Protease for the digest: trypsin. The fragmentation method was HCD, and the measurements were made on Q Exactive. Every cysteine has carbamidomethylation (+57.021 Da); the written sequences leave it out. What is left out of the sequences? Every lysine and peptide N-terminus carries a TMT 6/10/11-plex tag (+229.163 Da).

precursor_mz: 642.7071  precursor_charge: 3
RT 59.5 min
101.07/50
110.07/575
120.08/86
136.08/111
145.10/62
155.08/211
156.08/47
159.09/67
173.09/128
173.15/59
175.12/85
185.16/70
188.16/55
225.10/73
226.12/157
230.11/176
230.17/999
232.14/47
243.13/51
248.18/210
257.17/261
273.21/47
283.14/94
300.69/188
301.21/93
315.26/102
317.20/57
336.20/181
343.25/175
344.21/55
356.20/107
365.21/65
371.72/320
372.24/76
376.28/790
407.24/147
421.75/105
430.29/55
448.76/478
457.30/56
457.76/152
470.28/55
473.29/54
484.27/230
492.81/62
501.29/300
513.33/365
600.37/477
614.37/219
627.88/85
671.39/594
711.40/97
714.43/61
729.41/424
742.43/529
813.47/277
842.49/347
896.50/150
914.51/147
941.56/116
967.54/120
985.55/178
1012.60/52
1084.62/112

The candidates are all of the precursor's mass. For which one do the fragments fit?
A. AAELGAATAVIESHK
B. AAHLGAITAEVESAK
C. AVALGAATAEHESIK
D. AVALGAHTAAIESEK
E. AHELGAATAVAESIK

AAELGAATAVIESHK, choice A. Matched b and y ions by option: 21 for A, 4 for B, 6 for C, 4 for D and 3 for E.

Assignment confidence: confident, 99%
Identified fragments: {"imm H": 110.07, "AT-CO internal": 145.10, "AT-H2O internal": 155.08, "AT internal": 173.09, "SH internal": 225.10, "cleaved tag": 230.17, "EL internal": 243.13, "y2(2+)": 257.17, "a1": 273.21, "y3(2+)": 300.69, "b1": 301.21, "y4-H2O(2+)": 356.20, "y4(2+)": 365.21, "b2": 372.24, "y1": 376.28, "y5(2+)": 421.75, "a3": 473.29, "b3": 501.29, "y2": 513.33, "y3": 600.37, "b4": 614.37, "b5": 671.39, "y4-H2O": 711.40, "a6": 714.43, "y4": 729.41, "b6": 742.43, "b7": 813.47, "y5": 842.49, "b8-H2O": 896.50, "b8": 914.51, "y6": 941.56, "b9-H2O": 967.54, "b9": 985.55, "y7": 1012.60, "b10": 1084.62}